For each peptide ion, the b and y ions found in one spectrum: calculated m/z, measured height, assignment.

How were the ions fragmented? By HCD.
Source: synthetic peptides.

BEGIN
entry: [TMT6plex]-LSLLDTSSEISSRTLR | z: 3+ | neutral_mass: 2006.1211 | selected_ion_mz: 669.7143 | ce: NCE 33
   Ion m/z     Height Annotation
--------------------------------
   175.119         34         y1
   288.203          3         y2
   316.696          2       y5²⁺
   343.254         15         b1
   360.212          3       y6²⁺
   389.251          5         y3
   416.754         33       y7²⁺
   430.286          8         b2
   481.275          2       y8²⁺
   524.791          3       y9²⁺
   543.370         16         b3
   568.307          3      y10²⁺
   618.831        100      y11²⁺
   632.384          2         y5
   656.454         12         b4
   676.344          6      y12²⁺
   719.416          4         y6
   732.886          6      y13²⁺
   771.481         45         b5
   789.428          5      y14²⁺
   809.946          4      b13²⁺
   832.500          2         y7
   832.944         19      y15²⁺
   860.470          6      b14²⁺
   872.529          4         b6
   917.012         18      b15²⁺
   959.561          3         b7
  1046.593          2         b8
  1175.636          6         b9
END

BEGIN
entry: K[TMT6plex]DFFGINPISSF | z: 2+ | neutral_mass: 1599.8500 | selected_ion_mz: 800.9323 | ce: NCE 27
   Ion m/z     Height Annotation
--------------------------------
   166.086          8         y1
   253.118          5         y2
   340.150          8         y3
   453.234          1         y4
   469.271         25       b6²⁺
   473.292          9         b2
   526.292         38       b7²⁺
   550.287         54         y5
   574.819         39       b8²⁺
   620.361          7         b3
   631.361         15       b9²⁺
   664.330         10         y6
   674.877          7      b10²⁺
   767.429         17         b4
   824.450         24         b5
   937.534         49         b6
  1051.577        100         b7
  1261.714          7         b9
END

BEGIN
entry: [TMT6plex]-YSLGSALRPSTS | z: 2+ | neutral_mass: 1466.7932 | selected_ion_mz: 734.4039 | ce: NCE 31
   Ion m/z     Height Annotation
--------------------------------
   207.098         16         y2
   391.182         65         y4
   393.234        100         b1
   480.266         48         b2
   539.316         71       b8²⁺
   547.283          8         y5
   593.350         36         b3
   650.371         17         b4
   660.367         22         y6
   681.883         10      b11²⁺
   731.405         24         y7
   737.403         19         b5
   808.440         33         b6
   818.437         12         y8
   875.458         32         y9
   921.524         18         b7
   988.542         15        y10
  1075.574         20        y11
END

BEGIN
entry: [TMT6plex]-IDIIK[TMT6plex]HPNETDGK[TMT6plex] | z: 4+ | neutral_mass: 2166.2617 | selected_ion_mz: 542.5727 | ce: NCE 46
   Ion m/z     Height Annotation
--------------------------------
   343.254         16         b1
   376.276         18         y1
   433.297         87         y2
   458.281        100         b2
   463.959          2       b8³⁺
   521.357         87       b5²⁺
   548.324         40         y3
   571.365         50         b3
   589.887         19       b6²⁺
   649.372         25         y4
   684.449         25         b4
   778.414         12         y5
   892.457         10         y6
   989.510          4         y7
  1041.707          1         b5
END

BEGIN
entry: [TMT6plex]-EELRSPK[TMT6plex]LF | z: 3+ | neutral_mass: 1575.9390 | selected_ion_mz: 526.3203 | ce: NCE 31
   Ion m/z     Height Annotation
--------------------------------
   166.086          4         y1
   279.170          4         y2
   359.213          9         b1
   379.224         18       b4²⁺
   422.740          9       b5²⁺
   488.255         61         b2
   545.353        100       y7²⁺
   601.339          9         b3
   609.874          9       y8²⁺
   636.428          4         y3
   733.481         25         y4
   820.513         15         y5
END

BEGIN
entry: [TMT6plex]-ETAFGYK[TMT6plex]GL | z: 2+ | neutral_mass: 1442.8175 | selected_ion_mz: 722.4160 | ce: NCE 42
   Ion m/z     Height Annotation
--------------------------------
   189.123          1         y2
   359.213        100         b1
   460.260         64         b2
   531.298         68         b3
   546.381         39         y3
   628.358          8       b7²⁺
   656.869          4       b8²⁺
   678.366         34         b4
   709.445         15         y4
   735.387         40         b5
   766.466         31         y5
   898.451         17         b6
   913.534         18         y6
   984.572         10         y7
  1085.619         13         y8
END

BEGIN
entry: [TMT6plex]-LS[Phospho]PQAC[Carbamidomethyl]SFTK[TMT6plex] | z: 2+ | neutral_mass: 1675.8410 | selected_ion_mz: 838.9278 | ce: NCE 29
   Ion m/z     Height Annotation
--------------------------------
   343.254         32         b1
   376.276         26         y1
   477.323         17         y2
   510.253         31         b2
   584.305          5       y8²⁺
   624.392          9         y3
   711.424         15         y4
   735.364          7         b4
   806.401          8         b5
   871.455         21         y5
   942.492         17         y6
   966.432          2         b6
  1070.550          4         y7
  1167.603        100         y8
  1334.601          1         y9
END

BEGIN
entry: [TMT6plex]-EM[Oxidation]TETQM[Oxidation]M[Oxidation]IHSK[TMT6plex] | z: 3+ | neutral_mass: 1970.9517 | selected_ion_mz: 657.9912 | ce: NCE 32
   Ion m/z     Height Annotation
--------------------------------
   300.687         55       y3²⁺
   357.229          9       y4²⁺
   376.276         27         y1
   430.747         14       y5²⁺
   463.308         91         y2
   504.264         14       y6²⁺
   600.367        100         y3
   713.451         18         y4
   736.339         23         b4
   755.333          9      b10²⁺
   837.386         14         b5
   860.486          9         y5
   965.445         23         b6
  1112.480          9         b7
  1259.516          5         b8
  1372.600          5         b9
END

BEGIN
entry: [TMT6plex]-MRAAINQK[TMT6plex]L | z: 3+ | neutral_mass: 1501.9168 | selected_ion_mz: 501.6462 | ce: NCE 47
   Ion m/z     Height Annotation
--------------------------------
   132.102         24         y1
   259.160        100       b2²⁺
   294.678         24       b3²⁺
   330.197         39       b4²⁺
   361.211         76         b1
   386.739          9       b5²⁺
   443.760         45       b6²⁺
   489.360         91         y2
   507.789         39       b7²⁺
   517.312         24         b2
   588.349         24         b3
   659.386         42         b4
   731.461         55         y4
   772.470         21         b5
   844.545         15         y5
   886.513         45         b6
  1014.572         42         b7
END

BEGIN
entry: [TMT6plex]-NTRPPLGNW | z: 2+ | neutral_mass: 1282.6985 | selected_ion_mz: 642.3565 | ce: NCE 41
   Ion m/z     Height Annotation
--------------------------------
   205.097         23         y1
   319.140          7         y2
   344.213         39         b1
   349.711          5       b4²⁺
   376.162          2         y3
   398.237          5       b5²⁺
   445.261         30         b2
   454.779          5       b6²⁺
   483.290          8       b7²⁺
   540.312         23       b8²⁺
   586.298         16         y5
   601.362         13         b3
   683.351        100         y6
   839.452          7         y7
   940.500         46         y8
   965.573          3         b7
  1079.616          3         b8
END